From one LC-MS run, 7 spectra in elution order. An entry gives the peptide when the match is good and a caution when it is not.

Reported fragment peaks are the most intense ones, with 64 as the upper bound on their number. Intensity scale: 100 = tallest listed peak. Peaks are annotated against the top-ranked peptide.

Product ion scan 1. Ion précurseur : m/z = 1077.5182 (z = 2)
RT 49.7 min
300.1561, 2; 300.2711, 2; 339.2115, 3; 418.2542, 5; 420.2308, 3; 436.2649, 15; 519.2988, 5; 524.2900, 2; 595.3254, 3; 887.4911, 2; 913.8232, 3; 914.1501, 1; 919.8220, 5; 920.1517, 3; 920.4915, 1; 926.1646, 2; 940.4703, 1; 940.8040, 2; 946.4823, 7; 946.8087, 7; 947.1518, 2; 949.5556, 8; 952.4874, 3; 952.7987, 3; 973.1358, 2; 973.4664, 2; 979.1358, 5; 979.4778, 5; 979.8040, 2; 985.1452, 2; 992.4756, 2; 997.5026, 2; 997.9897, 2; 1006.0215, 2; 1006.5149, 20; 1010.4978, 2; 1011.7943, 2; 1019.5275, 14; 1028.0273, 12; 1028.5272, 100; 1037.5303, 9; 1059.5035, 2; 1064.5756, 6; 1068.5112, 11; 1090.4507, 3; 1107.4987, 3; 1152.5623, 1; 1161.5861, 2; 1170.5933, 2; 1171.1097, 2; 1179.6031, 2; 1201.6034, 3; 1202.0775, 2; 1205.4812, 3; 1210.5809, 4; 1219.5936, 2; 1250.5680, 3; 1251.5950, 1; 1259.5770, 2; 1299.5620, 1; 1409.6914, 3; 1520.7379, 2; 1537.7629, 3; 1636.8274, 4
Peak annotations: {"y3": 339.21, "y5": 524.29, "y6": 595.33, "y9": 949.56, "y10": 1064.58, "y11": 1179.60, "y13": 1409.69, "y14": 1537.76, "y15": 1636.83, "b9": 1090.45, "b10": 1205.48, "y11-H2O": 1161.59, "y14-NH3": 1520.74, "b4-H3PO4": 420.23, "b5-H3PO4": 519.30, "b9-H3PO4": 992.48, "b10-H3PO4": 1107.50, "p-H3PO4 2+": 1028.53, "p-H2O 2+": 1068.51}
Proposed sequence: S[Phospho]R[Label:13C(6)]TSVQTEDDQLIAGQSAR[Label:13C(6)]
Conf.: uncertain
Alternative assignments: SR[Label:13C(6)]TS[Phospho]VQTEDDQLIAGQSAR[Label:13C(6)] (outside chance); SR[Label:13C(6)]T[Phospho]SVQTEDDQLIAGQSAR[Label:13C(6)] (outside chance)

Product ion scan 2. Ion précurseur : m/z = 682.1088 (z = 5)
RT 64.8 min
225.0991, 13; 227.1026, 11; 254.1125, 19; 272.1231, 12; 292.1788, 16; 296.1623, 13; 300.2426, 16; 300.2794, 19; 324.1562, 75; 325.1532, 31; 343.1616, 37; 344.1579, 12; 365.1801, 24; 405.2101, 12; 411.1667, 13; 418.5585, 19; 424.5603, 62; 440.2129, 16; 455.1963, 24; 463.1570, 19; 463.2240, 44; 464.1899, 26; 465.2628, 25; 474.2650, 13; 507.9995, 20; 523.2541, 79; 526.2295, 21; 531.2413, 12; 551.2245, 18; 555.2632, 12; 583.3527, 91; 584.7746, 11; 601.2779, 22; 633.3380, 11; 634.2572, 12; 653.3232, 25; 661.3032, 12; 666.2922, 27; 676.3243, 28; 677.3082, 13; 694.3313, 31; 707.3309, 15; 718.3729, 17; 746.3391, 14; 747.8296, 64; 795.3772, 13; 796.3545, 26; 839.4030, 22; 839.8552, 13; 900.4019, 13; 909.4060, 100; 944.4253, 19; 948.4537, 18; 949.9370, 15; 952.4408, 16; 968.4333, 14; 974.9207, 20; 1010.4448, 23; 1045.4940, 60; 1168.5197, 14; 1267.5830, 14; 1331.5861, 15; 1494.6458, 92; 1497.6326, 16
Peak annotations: {"y5": 583.35, "y5 2+": 292.18, "y8": 948.45, "y9": 1045.49, "y9 2+": 523.25, "y13 2+": 694.33, "y13 3+": 463.22, "y15 2+": 795.38, "b3": 464.19, "b4": 551.22, "b11": 1331.59, "b11 2+": 666.29, "b12": 1494.65, "b12 2+": 747.83, "b13 2+": 796.35, "b13 3+": 531.24, "b15 2+": 909.41, "b16 2+": 974.92, "b17 2+": 1010.44, "y9-H3PO4 2+": 474.27, "b15-H2O 2+": 900.40, "int HS": 225.10, "int PE": 227.10, "int PSS-H2O": 254.11, "int PSS": 272.12, "int PPT": 296.16, "int PPE": 324.16, "int APSS": 343.16, "int PSSAP": 440.21, "int PPEM": 455.20, "int PPST[Phospho]": 463.16, "int PPEMA": 526.23}
Proposed sequence: YYHSPTNTVHMYPPEMAPSSAPPST[Phospho]PPTHK[Label:2H(4)]
Conf.: favoured
Alternative assignments: YYHSPTNTVHMYPPEMAPSSAPPS[Phospho]TPPTHK[Label:2H(4)] (outside chance)
Species: Homo sapiens

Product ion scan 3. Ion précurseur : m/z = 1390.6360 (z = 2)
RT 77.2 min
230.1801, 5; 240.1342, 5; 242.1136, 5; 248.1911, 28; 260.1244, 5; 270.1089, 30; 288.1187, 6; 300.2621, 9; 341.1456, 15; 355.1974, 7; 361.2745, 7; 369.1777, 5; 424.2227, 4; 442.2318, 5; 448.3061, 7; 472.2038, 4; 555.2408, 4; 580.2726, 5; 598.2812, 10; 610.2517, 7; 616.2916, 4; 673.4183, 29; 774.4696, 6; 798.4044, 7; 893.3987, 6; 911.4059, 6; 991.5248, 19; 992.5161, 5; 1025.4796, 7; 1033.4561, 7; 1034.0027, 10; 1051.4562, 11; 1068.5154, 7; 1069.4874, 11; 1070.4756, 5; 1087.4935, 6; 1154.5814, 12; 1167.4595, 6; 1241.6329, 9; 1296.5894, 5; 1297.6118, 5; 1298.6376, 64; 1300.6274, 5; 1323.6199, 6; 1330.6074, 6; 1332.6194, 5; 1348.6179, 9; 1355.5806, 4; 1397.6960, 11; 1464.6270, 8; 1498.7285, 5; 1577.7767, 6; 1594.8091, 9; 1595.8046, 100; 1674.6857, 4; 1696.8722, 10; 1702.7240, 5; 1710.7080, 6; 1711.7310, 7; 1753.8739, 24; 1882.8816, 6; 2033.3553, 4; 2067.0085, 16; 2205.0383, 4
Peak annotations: {"y2": 248.19, "y3": 361.27, "y4": 448.31, "y6": 673.42, "y7": 774.47, "y9": 991.52, "y10": 1154.58, "y12": 1298.64, "y13": 1397.70, "y15": 1595.80, "y15 2+": 798.40, "y16": 1696.87, "y17": 1753.87, "y20": 2067.01, "y20 2+": 1034.00, "b3": 260.12, "y2-H2O": 230.18, "y15-H2O": 1577.78, "y20-NH3 2+": 1025.48, "y21-H3PO4 2+": 1068.52, "b3-H2O": 242.11, "b4-H2O": 355.20, "b5-H2O": 442.23, "b7-H3PO4": 616.29, "b12-H3PO4": 1087.49, "b12-H2O": 1167.46, "b15-H2O": 1464.63, "int EGT-H2O": 270.11, "int EGT": 288.12, "int PSEGT": 472.20}
Proposed sequence: TASISSS[Phospho]PSEGTPTVGSYGC[Carbamidomethyl]TPQSLPK[Label:2H(4)]
Conf.: probable
Alternative assignments: TASIS[Phospho]SSPSEGTPTVGSYGC[Carbamidomethyl]TPQSLPK[Label:2H(4)] (outside chance)
Monoisotopic mass: 2779.2561 Da
Intensity explained: 68%
Species: Homo sapiens

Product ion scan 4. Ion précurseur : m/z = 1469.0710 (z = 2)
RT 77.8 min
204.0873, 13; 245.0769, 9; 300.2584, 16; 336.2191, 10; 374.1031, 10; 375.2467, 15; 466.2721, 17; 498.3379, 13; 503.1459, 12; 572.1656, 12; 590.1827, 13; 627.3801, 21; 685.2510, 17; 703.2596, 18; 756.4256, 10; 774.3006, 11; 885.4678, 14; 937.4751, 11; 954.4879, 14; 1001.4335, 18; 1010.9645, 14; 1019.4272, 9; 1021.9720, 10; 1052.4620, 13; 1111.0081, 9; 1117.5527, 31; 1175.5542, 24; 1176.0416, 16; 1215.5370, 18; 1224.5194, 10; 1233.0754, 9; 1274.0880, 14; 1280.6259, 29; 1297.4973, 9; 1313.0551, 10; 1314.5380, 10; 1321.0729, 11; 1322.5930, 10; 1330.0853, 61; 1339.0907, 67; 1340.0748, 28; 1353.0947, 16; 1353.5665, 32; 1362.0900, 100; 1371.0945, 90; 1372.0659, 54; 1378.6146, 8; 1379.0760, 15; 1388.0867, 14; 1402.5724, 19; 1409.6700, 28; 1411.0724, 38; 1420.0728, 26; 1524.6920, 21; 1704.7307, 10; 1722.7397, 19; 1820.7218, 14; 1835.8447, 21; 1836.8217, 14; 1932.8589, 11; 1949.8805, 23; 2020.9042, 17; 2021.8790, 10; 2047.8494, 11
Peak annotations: {"y3": 336.22, "y4": 498.34, "y5": 627.38, "y6": 756.43, "y7": 885.47, "y8": 1052.46, "y9": 1215.54, "y10": 1378.61, "b9": 1019.43, "y8-H3PO4": 954.49, "y9-H3PO4": 1117.55, "y10-H3PO4": 1280.63, "y11-H3PO4": 1409.67, "y12-H3PO4": 1524.69, "y14-H3PO4": 1820.72, "y16-H3PO4": 2047.85, "y20-H3PO4 2+": 1224.52, "b3-H2O": 374.10, "b4-H2O": 503.15, "b5-H2O": 590.18, "b6-H2O": 703.26, "b7-H2O": 774.30, "b9-H2O": 1001.43, "p-H3PO4 2+": 1420.07}
Proposed sequence: EM[Oxidation]DESLANLS[Phospho]EDEYYS[Phospho]EEER[Label:13C(6)]NAK[Label:2H(4)]
Conf.: secure
Alternative assignments: none
Monoisotopic mass: 2936.1229 Da
Intensity explained: 30%
Species: Homo sapiens

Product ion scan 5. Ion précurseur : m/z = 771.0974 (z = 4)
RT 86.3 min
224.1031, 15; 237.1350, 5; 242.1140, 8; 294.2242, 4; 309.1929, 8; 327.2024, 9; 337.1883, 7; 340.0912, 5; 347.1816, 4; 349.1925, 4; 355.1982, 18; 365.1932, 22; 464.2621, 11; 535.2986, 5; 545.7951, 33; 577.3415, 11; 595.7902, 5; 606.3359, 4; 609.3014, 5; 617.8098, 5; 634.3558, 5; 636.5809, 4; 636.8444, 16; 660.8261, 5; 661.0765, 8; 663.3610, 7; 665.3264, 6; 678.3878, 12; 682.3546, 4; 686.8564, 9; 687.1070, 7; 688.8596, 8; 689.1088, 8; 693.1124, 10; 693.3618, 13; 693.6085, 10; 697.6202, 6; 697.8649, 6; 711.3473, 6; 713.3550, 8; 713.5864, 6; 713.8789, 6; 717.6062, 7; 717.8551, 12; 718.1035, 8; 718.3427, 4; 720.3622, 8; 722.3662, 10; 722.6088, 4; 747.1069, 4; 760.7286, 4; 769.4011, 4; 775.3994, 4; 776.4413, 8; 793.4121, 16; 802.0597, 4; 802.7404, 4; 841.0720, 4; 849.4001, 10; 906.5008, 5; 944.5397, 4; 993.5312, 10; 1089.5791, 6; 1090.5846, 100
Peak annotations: {"y3": 349.19, "y6": 720.36, "y7": 849.40, "b3": 365.19, "b4": 464.26, "b5": 535.30, "b6": 606.34, "b7": 663.36, "b8": 776.44, "b3-H2O": 347.18, "b10-H3PO4": 944.54}
Proposed sequence: LNHVAAGLVS[Phospho]PS[Phospho]LKSDTSS[Phospho]KEIEEAMK
Conf.: outside chance
Alternative assignments: LNHVAAGLVS[Phospho]PSLKS[Phospho]DTSS[Phospho]KEIEEAMK (outside chance); LNHVAAGLVS[Phospho]PS[Phospho]LKSDTS[Phospho]SKEIEEAMK (outside chance); LNHVAAGLVS[Phospho]PSLKS[Phospho]DTS[Phospho]SKEIEEAMK (outside chance)

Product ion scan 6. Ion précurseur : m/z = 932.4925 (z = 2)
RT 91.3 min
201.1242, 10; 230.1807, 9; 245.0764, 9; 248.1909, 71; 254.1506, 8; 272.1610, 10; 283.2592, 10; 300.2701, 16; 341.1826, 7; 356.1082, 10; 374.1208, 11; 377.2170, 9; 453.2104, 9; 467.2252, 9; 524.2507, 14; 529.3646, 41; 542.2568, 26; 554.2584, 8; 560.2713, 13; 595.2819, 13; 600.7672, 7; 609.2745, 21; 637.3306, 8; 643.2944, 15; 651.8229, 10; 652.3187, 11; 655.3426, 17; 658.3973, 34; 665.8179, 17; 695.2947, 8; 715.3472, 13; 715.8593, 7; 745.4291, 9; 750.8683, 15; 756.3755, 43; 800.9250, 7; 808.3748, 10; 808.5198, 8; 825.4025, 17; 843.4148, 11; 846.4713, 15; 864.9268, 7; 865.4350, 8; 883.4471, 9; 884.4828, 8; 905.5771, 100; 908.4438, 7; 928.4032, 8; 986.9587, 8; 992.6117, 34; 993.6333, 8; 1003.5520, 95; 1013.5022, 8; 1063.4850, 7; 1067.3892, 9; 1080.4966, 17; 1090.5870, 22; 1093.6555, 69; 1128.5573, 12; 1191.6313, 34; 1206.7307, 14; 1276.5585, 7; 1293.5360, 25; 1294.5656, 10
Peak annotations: {"y2": 248.19, "y5": 529.36, "y9": 1003.55, "y10": 1090.59, "y11": 1191.63, "b3": 272.16, "b7": 560.27, "y2-H2O": 230.18, "y8-H3PO4": 808.52, "y9-H3PO4": 905.58, "y10-H3PO4": 992.61, "y11-H3PO4": 1093.66, "y12-H3PO4": 1206.73, "b3-H2O": 254.15, "b4-H2O": 341.18, "b7-H2O": 542.26, "b8-H2O": 655.34, "b10-H2O": 843.41, "int LS": 201.12}
Proposed sequence: ALSSGGSITSPPLS[Phospho]PALPK[Label:2H(4)]
Conf.: probable
Alternative assignments: none
Monoisotopic mass: 1862.9693 Da
Intensity explained: 52%
Species: Homo sapiens

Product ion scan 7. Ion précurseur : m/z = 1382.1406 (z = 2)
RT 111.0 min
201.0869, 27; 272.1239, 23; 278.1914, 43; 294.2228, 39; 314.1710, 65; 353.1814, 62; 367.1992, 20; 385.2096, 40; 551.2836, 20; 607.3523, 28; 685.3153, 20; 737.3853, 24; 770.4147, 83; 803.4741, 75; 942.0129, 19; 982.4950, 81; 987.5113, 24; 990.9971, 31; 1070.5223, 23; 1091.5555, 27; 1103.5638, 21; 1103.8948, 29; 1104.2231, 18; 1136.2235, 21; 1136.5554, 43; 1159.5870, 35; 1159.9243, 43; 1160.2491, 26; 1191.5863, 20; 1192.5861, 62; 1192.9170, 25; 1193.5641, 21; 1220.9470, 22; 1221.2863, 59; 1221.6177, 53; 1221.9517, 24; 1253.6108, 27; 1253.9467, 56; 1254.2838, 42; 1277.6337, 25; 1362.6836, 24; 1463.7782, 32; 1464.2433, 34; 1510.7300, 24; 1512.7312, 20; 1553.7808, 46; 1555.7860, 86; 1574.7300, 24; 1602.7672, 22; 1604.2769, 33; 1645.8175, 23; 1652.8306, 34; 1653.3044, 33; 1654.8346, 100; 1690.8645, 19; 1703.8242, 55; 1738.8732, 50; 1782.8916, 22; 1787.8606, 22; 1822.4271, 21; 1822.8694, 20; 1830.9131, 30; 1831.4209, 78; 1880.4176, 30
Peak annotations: {"y2": 278.19, "y5": 607.35, "y7": 803.47, "y14": 1574.73, "y18 2+": 991.00, "y14-CH4SO": 1510.73, "y18-H3PO4 2+": 942.01, "b7-H3PO4": 685.32}
Proposed sequence: T[Phospho]NSAEVTPPVLSVM[Oxidation]GEAT[Phospho]PVSIEPR[Label:13C(6)]
Conf.: uncertain
Alternative assignments: TNS[Phospho]AEVTPPVLSVM[Oxidation]GEAT[Phospho]PVSIEPR[Label:13C(6)] (outside chance); TNSAEVT[Phospho]PPVLSVM[Oxidation]GEAT[Phospho]PVSIEPR[Label:13C(6)] (outside chance)

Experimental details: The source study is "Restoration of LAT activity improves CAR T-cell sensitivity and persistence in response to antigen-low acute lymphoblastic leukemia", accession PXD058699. Material from Homo sapiens was analysed. Protease: trypsin. Instrument = Q Exactive HF-X; fragmentation = HCD.